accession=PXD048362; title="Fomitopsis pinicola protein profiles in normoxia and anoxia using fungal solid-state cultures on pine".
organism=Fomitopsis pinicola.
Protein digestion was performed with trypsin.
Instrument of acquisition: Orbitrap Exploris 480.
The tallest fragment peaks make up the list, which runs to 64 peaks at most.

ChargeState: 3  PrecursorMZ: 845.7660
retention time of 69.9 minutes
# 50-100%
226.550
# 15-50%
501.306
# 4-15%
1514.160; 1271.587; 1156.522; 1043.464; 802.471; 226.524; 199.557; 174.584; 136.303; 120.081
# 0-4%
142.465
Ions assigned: 120.081 = Imm-F | 501.306 = y5+ | 802.471 = y8+ | 1043.464 = b10+ | 1271.587 = b12+
First choice: LTGTHSETSEIDFTTLTTVPGTVK
Confidence: 0.60
Close rivals: nothing close
Neutral mass: 2534.276 Da